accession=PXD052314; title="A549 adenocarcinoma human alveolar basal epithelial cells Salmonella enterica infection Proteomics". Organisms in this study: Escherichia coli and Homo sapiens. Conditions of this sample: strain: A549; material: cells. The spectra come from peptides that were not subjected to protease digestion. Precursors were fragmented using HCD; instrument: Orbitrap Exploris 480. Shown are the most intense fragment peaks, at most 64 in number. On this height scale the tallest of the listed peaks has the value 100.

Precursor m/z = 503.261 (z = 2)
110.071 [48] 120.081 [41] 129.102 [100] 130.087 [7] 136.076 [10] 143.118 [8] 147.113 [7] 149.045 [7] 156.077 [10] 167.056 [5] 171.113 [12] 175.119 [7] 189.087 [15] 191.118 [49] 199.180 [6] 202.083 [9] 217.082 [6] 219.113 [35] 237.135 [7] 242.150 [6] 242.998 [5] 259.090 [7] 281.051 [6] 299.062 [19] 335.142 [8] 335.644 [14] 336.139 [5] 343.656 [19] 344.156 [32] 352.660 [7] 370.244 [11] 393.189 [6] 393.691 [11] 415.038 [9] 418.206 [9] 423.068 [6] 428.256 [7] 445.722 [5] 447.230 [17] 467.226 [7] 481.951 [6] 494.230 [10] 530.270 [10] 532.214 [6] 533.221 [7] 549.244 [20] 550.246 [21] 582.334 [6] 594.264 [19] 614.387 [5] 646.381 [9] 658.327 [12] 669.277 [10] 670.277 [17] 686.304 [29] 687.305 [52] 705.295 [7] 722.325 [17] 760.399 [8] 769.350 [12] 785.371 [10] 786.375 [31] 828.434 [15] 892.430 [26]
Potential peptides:
* IGLQM(+15.99)GTNR | 0.90
Elemental formula: C40H72N14O14S | Calculated mass: 1004.5073 Da | Intensity explained: 17% | Bonds covered: 6 of 8 | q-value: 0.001 | From protein: Transgelin-2 (TAGLN2, P37802) | Precursor neutral mass: 1004.507 Da
Annotated peaks:
175.119	y1
447.230	y4
594.264	y5
722.325	y6
418.206	y7^2+
892.430	y8
171.113	b2
530.270	y5-CH4SO
658.327	y6-CH4SO
705.295	y6-NH3
352.660	y6-H2O^2+
828.434	y8-CH4SO
143.118	a2